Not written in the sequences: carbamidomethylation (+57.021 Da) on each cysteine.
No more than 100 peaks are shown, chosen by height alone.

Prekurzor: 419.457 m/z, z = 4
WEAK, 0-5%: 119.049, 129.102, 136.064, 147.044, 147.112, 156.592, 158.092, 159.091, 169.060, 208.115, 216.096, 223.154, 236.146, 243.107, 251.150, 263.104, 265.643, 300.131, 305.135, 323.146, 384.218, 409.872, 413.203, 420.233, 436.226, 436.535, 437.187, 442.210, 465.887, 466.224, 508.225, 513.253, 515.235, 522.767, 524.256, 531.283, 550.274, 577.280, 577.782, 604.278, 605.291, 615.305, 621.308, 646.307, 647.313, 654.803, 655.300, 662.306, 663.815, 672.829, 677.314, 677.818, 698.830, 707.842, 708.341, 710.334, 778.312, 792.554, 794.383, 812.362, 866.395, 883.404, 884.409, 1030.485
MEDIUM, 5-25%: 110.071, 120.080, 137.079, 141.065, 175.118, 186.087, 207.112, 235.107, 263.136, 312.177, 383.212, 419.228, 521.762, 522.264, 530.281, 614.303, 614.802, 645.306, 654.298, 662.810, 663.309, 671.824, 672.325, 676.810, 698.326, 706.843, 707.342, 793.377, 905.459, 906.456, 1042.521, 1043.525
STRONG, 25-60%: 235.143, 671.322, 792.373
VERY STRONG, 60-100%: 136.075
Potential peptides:
  VYANGQHLFDFAHR 99%
Chemical formula: C77H107N23O20
Bonds covered: 11 of 13
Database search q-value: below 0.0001
Protein's organism: Homo sapiens
Measured neutral mass: 1673.799 Da
Order not fixed by the main ion series: V1-Y2, G5-Q6
Annotated peaks:
m/z 136.08: immonium Y
m/z 792.37: y6
m/z 235.14: a2
m/z 671.32: y11^2+
m/z 207.11: internal-YA-CO
m/z 120.08: immonium F
m/z 530.28: y4
m/z 706.84: y12^2+
m/z 905.46: y7
m/z 645.31: y5
m/z 521.76: y8^2+
m/z 614.30: y10^2+
m/z 383.21: y3
m/z 707.34: y12^2+ 13C
m/z 671.82: y11^2+ 13C
m/z 175.12: y1
m/z 662.81: y11-NH3^2+
m/z 522.26: y8^2+ 13C
m/z 110.07: immonium H
m/z 793.38: y6 13C
m/z 614.80: y10^2+ 13C
m/z 312.18: y2
m/z 663.31: y11-NH3^2+ 13C
m/z 1042.52: y8
m/z 235.11: internal-YA
m/z 672.33: y11^2+ 13C2
m/z 906.46: y7 13C
m/z 137.08: immonium Y 13C
m/z 186.09: internal-AN
m/z 263.14: b2
m/z 698.33: y12-NH3^2+
m/z 1043.53: y8 13C
m/z 646.31: y5 13C
m/z 707.84: y12^2+ 13C2
m/z 265.64: y4^2+
m/z 323.15: internal-GQH
m/z 531.28: y4 13C
m/z 698.83: y12-NH3^2+ 13C
m/z 156.59: y2^2+
m/z 577.28: y9-NH3^2+
m/z 437.19: internal-NGQH
m/z 615.31: y10^2+ 13C2
m/z 522.77: y8^2+ 13C2
m/z 236.15: a2 13C
m/z 672.83: y11^2+ 13C3
m/z 251.15: internal-HL
m/z 513.25: y4-NH3
m/z 663.82: y11-NH3^2+ 13C2
m/z 208.12: internal-YA-CO 13C
m/z 647.31: y5 13C2
m/z 158.09: y1-NH3
m/z 794.38: y6 13C2
m/z 436.23: internal-GQHL
m/z 708.34: y12^2+ 13C3
m/z 577.78: y9-NH3^2+ 13C
m/z 223.15: internal-HL-CO
m/z 384.22: y3 13C
m/z 243.11: internal-ANG
m/z 300.13: internal-NGQ
m/z 605.29: y10-H2O^2+
m/z 409.87: y10^3+

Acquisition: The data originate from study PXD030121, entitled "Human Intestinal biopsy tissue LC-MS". Origin (species): Homo sapiens. Sample details: material: colon biopsy tissue; clinical group: severe ulcerative colitis; treatment: none (no infliximab history). Protease: trypsin. Instrument used: Orbitrap Exploris 480. Fragmentation used: HCD.